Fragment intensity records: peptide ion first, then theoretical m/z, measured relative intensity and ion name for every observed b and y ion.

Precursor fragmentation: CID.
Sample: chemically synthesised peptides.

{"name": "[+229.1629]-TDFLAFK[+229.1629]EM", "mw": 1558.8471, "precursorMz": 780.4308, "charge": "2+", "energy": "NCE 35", "msms": [[279.1009, 10, "y2"], [331.2179, 100, "b1"], [392.2173, 20, "y4^2"], [427.7358, 10, "y5^2"], [446.2448, 949, "b2"], [484.2778, 10, "y6^2"], [557.8121, 20, "y7^2"], [593.3132, 300, "b3"], [615.3255, 210, "y8^2"], [636.3588, 240, "y3"], [641.3840, 689, "b7^2"], [705.9053, 829, "b8^2"], [706.3973, 999, "b4"], [783.4272, 70, "y4"], [854.4644, 519, "y5"], [924.5028, 180, "b6"], [967.5484, 240, "y6"], [1114.6168, 949, "y7"], [1229.6438, 190, "y8"], [1281.7607, 20, "b7"]]}

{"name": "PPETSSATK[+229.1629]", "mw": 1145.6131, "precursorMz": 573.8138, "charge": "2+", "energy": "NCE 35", "msms": [[195.1128, 100, "b2"], [318.1999, 10, "y4^2"], [324.1554, 140, "b3"], [361.7159, 320, "y5^2"], [376.2757, 370, "y1"], [412.2398, 20, "y6^2"], [425.2031, 120, "b4"], [477.3234, 999, "y2"], [512.2351, 130, "b5"], [525.2875, 899, "y8^2"], [548.3605, 370, "y3"], [599.2672, 60, "b6"], [635.3926, 440, "y4"], [670.3043, 70, "b7"], [722.4246, 420, "y5"], [771.3519, 60, "b8"], [823.4723, 500, "y6"], [952.5148, 140, "y7"], [1049.5676, 110, "y8"]]}

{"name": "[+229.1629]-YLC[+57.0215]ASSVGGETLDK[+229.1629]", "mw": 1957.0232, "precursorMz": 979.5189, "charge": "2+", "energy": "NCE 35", "msms": [[376.2757, 599, "y1"], [393.2336, 200, "b1"], [491.3027, 120, "y2"], [506.3176, 180, "b2"], [604.3867, 80, "y3"], [666.3483, 260, "b3"], [705.4344, 230, "y4"], [726.8637, 10, "y12^2"], [737.3854, 230, "b4"], [824.4174, 250, "b5"], [834.4770, 60, "y5"], [891.4985, 200, "y6"], [911.4494, 270, "b6"], [948.5200, 999, "y7"], [1010.5178, 240, "b7"], [1047.5884, 170, "y8"], [1067.5393, 150, "b8"], [1124.5608, 60, "b9"], [1134.6204, 220, "y9"], [1221.6525, 300, "y10"], [1253.6034, 190, "b10"], [1292.6896, 170, "y11"], [1354.6510, 70, "b11"], [1452.7202, 190, "y12"], [1467.7351, 60, "b12"], [1565.8042, 200, "y13"], [1582.7621, 539, "b13"]]}

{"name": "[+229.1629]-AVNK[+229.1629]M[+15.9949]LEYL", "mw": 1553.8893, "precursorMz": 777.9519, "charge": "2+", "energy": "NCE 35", "msms": [[301.2073, 70, "b1"], [400.2757, 70, "b2"], [436.2919, 100, "b4^2"], [509.8096, 90, "b5^2"], [514.3187, 40, "b3"], [566.3516, 150, "b6^2"], [630.8729, 999, "b7^2"], [712.4046, 609, "b8^2"], [871.5765, 40, "b4"], [1041.5852, 30, "y6"], [1131.6960, 10, "b6"], [1155.6282, 80, "y7"], [1254.6965, 50, "y8"], [1260.7386, 20, "b7"]]}

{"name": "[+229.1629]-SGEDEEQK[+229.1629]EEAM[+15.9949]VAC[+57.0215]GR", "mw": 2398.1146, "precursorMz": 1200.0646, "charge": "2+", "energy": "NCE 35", "msms": [[392.1711, 40, "y3"], [463.2082, 110, "y4"], [503.2663, 170, "b3"], [562.2766, 180, "y5"], [618.2932, 999, "b4"], [681.3511, 70, "b8^2"], [698.3497, 10, "y10^2"], [709.3120, 70, "y6"], [745.8724, 20, "b9^2"], [747.3358, 260, "b5"], [762.3790, 270, "y11^2"], [780.3491, 170, "y7"], [826.9003, 200, "y12^2"], [876.3784, 490, "b6"], [891.4216, 669, "y13^2"], [909.3917, 180, "y8"], [948.9351, 110, "y14^2"], [1004.4370, 170, "b7"], [1013.4564, 40, "y15^2"], [1038.4343, 170, "y9"], [1041.9672, 30, "y16^2"], [1113.0088, 270, "b16^2"], [1361.6949, 140, "b8"], [1490.7375, 320, "b9"], [1523.7507, 60, "y11"], [1619.7800, 350, "b10"], [1652.7933, 40, "y12"], [1690.8171, 170, "b11"], [1781.8359, 130, "y13"], [1837.8525, 40, "b12"], [1936.9210, 30, "b13"]]}

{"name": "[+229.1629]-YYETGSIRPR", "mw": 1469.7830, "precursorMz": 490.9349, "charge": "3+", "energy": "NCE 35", "msms": [[175.1190, 50, "y1"], [271.1821, 10, "y4^2"], [272.1717, 150, "y2"], [314.6981, 20, "y5^2"], [393.2336, 999, "b1"], [428.2728, 30, "y3"], [458.2540, 50, "y8^2"], [539.7856, 100, "y9^2"], [541.3569, 40, "y4"], [556.2969, 210, "b2"], [600.3165, 150, "b8^2"], [628.3889, 20, "y5"], [648.8429, 170, "b9^2"], [685.3395, 639, "b3"], [786.3871, 60, "b4"], [843.4086, 30, "b5"], [930.4406, 40, "b6"], [1043.5247, 10, "b7"]]}

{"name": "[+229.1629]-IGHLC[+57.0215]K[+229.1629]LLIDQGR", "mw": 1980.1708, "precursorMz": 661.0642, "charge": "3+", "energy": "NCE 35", "msms": [[325.7130, 10, "b4^2"], [343.2543, 60, "b1"], [360.1990, 300, "y3"], [400.2757, 20, "b2"], [407.7427, 20, "y7^2"], [475.2259, 30, "y4"], [537.3347, 40, "b3"], [584.3572, 50, "b6^2"], [586.3716, 190, "y8^2"], [588.3100, 30, "y5"], [640.8993, 110, "b7^2"], [650.4187, 20, "b4"], [666.3870, 20, "y9^2"], [697.4413, 80, "b8^2"], [701.3940, 30, "y6"], [722.9290, 50, "y10^2"], [753.9833, 70, "b9^2"], [791.4584, 20, "y11^2"], [810.4493, 30, "b5"], [811.4968, 999, "b10^2"], [814.4781, 30, "y7"], [819.9692, 180, "y12^2"], [875.5261, 30, "b11^2"], [904.0369, 80, "b12^2"], [1280.7913, 20, "b7"]]}

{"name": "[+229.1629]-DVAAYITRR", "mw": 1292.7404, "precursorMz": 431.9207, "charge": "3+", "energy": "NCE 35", "msms": [[175.1190, 380, "y1"], [216.6375, 40, "y3^2"], [273.1795, 140, "y4^2"], [331.2201, 30, "y2"], [345.1971, 290, "b1"], [354.7112, 220, "y5^2"], [390.2298, 110, "y6^2"], [425.7483, 190, "y7^2"], [444.2656, 210, "b2"], [475.2825, 819, "y8^2"], [515.3027, 430, "b3"], [545.3518, 170, "y4"], [560.3217, 999, "b8^2"], [586.3398, 939, "b4"], [708.4152, 30, "y5"], [749.4031, 490, "b5"], [862.4872, 70, "b6"], [963.5349, 30, "b7"]]}

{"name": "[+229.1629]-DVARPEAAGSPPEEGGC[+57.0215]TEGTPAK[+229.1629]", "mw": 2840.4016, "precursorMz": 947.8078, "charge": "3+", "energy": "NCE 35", "msms": [[336.2055, 21, "b4^2"], [345.1971, 247, "b1"], [376.2757, 278, "y1"], [384.7319, 21, "b5^2"], [416.2423, 21, "y6^2"], [444.2656, 62, "b2"], [447.3128, 51, "y2"], [449.2532, 72, "b6^2"], [484.7718, 21, "b7^2"], [515.3027, 51, "b3"], [544.3656, 793, "y3"], [548.8011, 41, "b9^2"], [575.2922, 10, "y9^2"], [592.3171, 165, "b10^2"], [640.8434, 93, "b11^2"], [645.4133, 93, "y4"], [668.3242, 41, "y11^2"], [671.4038, 103, "b4"], [689.3698, 51, "b12^2"], [702.4348, 463, "y5"], [732.8455, 21, "y12^2"], [753.8911, 381, "b13^2"], [768.4565, 21, "b5"], [781.3719, 41, "y13^2"], [818.4124, 484, "b14^2"], [829.8983, 917, "y14^2"], [831.4774, 999, "y6"], [846.9232, 103, "b15^2"], [873.4143, 51, "y15^2"], [875.4339, 196, "b16^2"], [897.4991, 124, "b6"], [901.9250, 82, "y16^2"], [932.5250, 185, "y7"], [937.4436, 21, "y17^2"], [955.4492, 51, "b17^2"], [968.5363, 41, "b7"], [1037.4834, 10, "y19^2"], [1039.5734, 62, "b8"], [1070.4944, 299, "b19^2"], [1086.0099, 31, "y20^2"], [1092.5557, 21, "y8"], [1096.5948, 93, "b9"], [1099.0051, 62, "b20^2"], [1149.5771, 247, "y9"], [1164.0604, 31, "y21^2"], [1183.6268, 350, "b10"], [1198.0553, 21, "b22^2"], [1199.5790, 82, "y22^2"], [1206.5986, 113, "y10"], [1335.6412, 227, "y11"], [1464.6838, 10, "y12"], [1506.7750, 41, "b13"], [1561.7366, 31, "y13"], [1635.8176, 21, "b14"]]}